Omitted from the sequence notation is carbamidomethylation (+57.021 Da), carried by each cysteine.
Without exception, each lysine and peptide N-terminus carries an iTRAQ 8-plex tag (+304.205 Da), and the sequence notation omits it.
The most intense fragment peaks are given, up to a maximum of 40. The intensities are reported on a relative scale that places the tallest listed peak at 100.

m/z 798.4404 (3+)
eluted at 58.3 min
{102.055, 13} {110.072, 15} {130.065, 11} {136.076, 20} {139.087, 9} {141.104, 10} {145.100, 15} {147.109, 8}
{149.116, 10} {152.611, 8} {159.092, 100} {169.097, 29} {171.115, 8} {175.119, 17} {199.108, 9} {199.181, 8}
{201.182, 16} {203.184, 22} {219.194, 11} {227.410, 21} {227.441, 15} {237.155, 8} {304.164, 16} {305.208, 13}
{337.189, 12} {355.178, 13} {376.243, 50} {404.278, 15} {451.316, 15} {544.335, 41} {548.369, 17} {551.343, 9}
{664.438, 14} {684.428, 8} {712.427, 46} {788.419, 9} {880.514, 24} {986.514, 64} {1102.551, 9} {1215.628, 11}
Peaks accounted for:
ion	m/z
W immonium	159.09
y8	986.51
b1	376.24
b5	712.43
b3	544.34
internal-PA	169.10
b7	880.51
y1	175.12
y2	304.16
internal-PAW	355.18
E immonium	102.06
internal-PAPA	337.19
internal-PT	199.11
y6	788.42
a5	684.43
Call: APAPAPAWLLDPTLLEEER
ID confidence: good, 90%
Formula: C103[13C]7H173N26[15N]O32 | Theoretical neutral mass: 2392.2945 Da | Mass error: +2.0 ppm | Bond coverage: 8 of 18 | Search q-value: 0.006 | Protein match: Exosome complex component MTR3 (EXOSC6, A0A452DU51) | Residues: 188-206 | Species: Capra hircus | Precursor neutral mass: 2392.299 Da

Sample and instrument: Sample source (organism): Capra hircus. Sample details: strain: Anhui white goat; material: ovary; itraq mix: prepubertal and pubertal ovaries. The enzyme used for digestion was trypsin. Run on Q Exactive HF.